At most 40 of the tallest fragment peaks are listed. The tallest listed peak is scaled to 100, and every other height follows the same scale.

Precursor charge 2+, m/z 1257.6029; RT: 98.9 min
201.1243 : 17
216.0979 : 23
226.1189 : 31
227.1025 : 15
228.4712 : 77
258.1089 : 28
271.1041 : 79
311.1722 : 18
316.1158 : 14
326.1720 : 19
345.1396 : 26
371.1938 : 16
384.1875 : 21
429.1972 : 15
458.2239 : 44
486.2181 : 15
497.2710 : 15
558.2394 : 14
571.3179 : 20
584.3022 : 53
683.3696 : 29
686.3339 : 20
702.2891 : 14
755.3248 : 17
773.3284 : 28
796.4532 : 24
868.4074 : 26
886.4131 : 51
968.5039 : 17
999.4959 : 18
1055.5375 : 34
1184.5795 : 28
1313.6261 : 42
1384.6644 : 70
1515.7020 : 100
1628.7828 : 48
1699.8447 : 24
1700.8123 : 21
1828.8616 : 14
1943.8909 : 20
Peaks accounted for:
271.10: y2 +HD
384.19: y3 +I
497.27: y4 +L
584.30: y5 +S
683.37: y6 +V
796.45: y7 +I
968.50: y9 +GD
1055.54: y10 +S
1184.58: y11 +E
1313.63: y12 +E
1384.66: y13 +A
1515.70: y14 +M
1628.78: y15 +I
1828.86: y17 +EA
1943.89: y18 +D
201.12: b2 +LS
458.22: b4 +QE
686.33: b6 +LD
886.41: b8 +EA
999.50: b9 +I
311.17: b3-H2O
868.41: b8-H2O
216.10: internal SQ
258.11: internal QE
316.12: internal DEA
345.14: internal SQE
371.19: internal QEL
429.20: internal LDEA
486.22: internal QELD
Match: LSQELDEAIMAEESGDIVSLIHD - 99%
Modifications: none
Molecular formula: C106H172N26O42S
Share of listed intensity explained: 77%
Protein match: Isoform 2 of Protein PIMREG (PIMREG, Q9BSJ6-2)
Residues: 216-238
Precursor neutral mass: 2513.191 Da

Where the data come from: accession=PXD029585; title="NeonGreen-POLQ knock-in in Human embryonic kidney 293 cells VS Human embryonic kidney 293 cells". The material is from Homo sapiens. The sample: strain: HEK-293T; material: nuclear extract; extract: mNeonGreen-Trap immunoprecipitation. For digestion, trypsin was used. Setup: Orbitrap Exploris 480, HCD.